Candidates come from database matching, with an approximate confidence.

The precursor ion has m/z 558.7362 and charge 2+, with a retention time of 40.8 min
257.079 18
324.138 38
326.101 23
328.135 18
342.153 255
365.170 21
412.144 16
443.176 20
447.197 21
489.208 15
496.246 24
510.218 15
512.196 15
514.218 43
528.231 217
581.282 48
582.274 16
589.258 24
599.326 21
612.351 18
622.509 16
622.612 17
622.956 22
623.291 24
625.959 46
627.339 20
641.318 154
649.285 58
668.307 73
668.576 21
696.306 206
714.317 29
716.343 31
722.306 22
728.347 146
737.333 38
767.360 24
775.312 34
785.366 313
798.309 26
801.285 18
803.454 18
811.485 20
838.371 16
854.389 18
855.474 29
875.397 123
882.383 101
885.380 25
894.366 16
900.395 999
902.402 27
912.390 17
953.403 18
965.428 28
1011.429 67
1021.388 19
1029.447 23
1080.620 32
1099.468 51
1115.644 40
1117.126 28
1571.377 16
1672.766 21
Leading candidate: SEDGSLWHW [0.99]
Modifications: none | Formula: C51H65N13O16 | Calculated monoisotopic mass: 1115.4672 Da | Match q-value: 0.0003 | Protein match: Nucleoporin Nup43 (NUP43, Q8NFH3) | Protein positions: 281-289 | Stretches of unproven order: none
Peaks accounted for:
257.079 18 none
324.138 38 y2-H2O
326.101 23 none
328.135 18 none
342.153 255 y2
365.170 21 none
412.144 16 none
443.176 20 none
447.197 21 none
489.208 15 none
496.246 24 none
510.218 15 y3-H2O
512.196 15 none
514.218 43 none
528.231 217 y3
581.282 48 none
582.274 16 none
589.258 24 none
599.326 21 none
612.351 18 none
622.509 16 none
622.612 17 none
622.956 22 none
623.291 24 none
625.959 46 none
627.339 20 none
641.318 154 y4
649.285 58 none
668.307 73 none
668.576 21 none
696.306 206 none
714.317 29 none
716.343 31 none
722.306 22 none
728.347 146 y5
737.333 38 none
767.360 24 y6-H2O
775.312 34 b7
785.366 313 y6
798.309 26 none
801.285 18 none
803.454 18 none
811.485 20 none
838.371 16 none
854.389 18 none
855.474 29 none
875.397 123 none
882.383 101 y7-H2O
885.380 25 none
894.366 16 b8-H2O
900.395 999 y7
902.402 27 none
912.390 17 b8
953.403 18 none
965.428 28 none
1011.429 67 y8-H2O
1021.388 19 none
1029.447 23 y8
1080.620 32 none
1099.468 51 none
1115.644 40 none
1117.126 28 none
1571.377 16 none
1672.766 21 none

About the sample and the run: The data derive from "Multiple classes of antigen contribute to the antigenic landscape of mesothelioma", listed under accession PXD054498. The specimen is from Homo sapiens. Conditions of this sample: material: pleural effusion cells; clinical group: epithelioid malignant pleural mesothelioma; extract: HLA class I peptides (W6/32 immunoprecipitation). Sample preparation did not include digestion with a protease. The mass spectrometer used for acquisition was Bruker Daltonics timsTOF series.